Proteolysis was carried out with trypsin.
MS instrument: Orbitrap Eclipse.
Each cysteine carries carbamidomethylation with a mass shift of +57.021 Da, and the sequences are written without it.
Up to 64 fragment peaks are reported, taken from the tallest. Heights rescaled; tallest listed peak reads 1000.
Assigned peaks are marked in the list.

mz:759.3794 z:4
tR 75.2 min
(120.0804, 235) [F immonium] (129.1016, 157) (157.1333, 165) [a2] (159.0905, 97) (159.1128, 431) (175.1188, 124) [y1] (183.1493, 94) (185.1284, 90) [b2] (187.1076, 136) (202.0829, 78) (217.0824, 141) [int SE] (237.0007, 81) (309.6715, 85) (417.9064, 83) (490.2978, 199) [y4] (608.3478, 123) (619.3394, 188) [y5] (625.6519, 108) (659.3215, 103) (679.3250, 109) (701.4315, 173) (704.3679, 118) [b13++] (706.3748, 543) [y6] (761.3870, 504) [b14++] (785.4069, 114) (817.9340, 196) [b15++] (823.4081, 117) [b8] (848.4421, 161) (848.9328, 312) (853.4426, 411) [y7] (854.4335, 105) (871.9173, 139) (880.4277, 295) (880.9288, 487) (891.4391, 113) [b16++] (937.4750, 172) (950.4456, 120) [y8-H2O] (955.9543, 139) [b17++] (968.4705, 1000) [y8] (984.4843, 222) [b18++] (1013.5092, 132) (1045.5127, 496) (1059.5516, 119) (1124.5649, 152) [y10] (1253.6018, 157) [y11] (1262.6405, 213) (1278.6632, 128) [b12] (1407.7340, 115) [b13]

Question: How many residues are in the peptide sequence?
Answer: It contains 27 residues.

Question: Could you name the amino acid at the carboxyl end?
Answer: Residue: arginine (R).

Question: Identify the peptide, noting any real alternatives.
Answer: ALSSQHQAKVEVENLM[+15.9949]EGVDFSETLTR (confident)

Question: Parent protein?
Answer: Chaperonin protein BiP (TGME49_311720, A0A125YJG5), residues 306 to 332.

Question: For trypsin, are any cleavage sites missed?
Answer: Yes; the enzyme missed 1, after K9.